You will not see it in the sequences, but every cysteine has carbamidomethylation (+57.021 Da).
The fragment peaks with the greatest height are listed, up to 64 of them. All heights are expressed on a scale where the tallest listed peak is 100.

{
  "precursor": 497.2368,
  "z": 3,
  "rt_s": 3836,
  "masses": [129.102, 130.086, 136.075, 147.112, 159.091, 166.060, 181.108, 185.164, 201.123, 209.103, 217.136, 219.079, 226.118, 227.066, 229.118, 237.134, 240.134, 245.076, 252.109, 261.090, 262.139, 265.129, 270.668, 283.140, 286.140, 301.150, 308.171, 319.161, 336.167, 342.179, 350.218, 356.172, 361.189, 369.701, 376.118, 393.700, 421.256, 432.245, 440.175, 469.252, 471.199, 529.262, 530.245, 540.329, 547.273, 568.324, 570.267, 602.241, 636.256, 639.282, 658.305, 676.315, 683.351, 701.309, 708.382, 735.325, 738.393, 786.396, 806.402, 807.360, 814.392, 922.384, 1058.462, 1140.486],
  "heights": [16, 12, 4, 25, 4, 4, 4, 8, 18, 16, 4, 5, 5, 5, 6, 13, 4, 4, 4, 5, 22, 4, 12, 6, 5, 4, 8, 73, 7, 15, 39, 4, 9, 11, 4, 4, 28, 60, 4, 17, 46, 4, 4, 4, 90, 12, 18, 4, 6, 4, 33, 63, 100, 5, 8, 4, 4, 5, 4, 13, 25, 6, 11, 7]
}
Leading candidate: IVHAFDMEDLGDK (confidence 0.99)
Monoisotopic mass: 1488.6919 Da
Precursor error: -2.2 ppm
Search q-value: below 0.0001
Organism: Homo sapiens
Precursor neutral mass: 1488.689 Da
Stretches of unproven order: I1-V2
Labelled peaks:
- 129.102: y1-H2O
- 130.086: y1-NH3
- 147.112: y1
- 181.108: int(HA-CO)
- 185.164: a2
- 201.123: int(DL-CO)
- 209.103: int(HA)
- 227.066: int(ED-H2O)
- 229.118: int(DL)
- 237.134: int(VH)
- 245.076: int(ED)
- 261.090: int(ME)
- 262.139: y2
- 286.140: int(DLG)
- 301.150: y3-H2O
- 308.171: int(VHA)
- 319.161: y3
- 342.179: b6^2+
- 350.218: b3
- 356.172: int(HAF)
- 376.118: int(DME)
- 421.256: b4
- 432.245: y4
- 471.199: int(HAFD)
- 529.262: y5-H2O
- 530.245: y5-NH3
- 540.329: a5
- 547.273: y5
- 568.324: b5
- 639.282: y11^2+
- 658.305: y6-H2O
- 676.315: y6
- 683.351: b6
- 786.396: a7
- 807.360: y7
- 814.392: b7
- 922.384: y8
- 1058.462: b9
- 1140.486: y10

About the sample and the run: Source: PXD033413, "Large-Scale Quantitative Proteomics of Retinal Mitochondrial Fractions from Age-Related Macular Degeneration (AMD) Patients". Taxonomy: Homo sapiens. Sample details: material: retinal pigment epithelium, organelle-enriched fraction; clinical group: early AMD (Minnesota Grading System stage 2). Enzyme: trypsin. The instrument used was Orbitrap Fusion Lumos.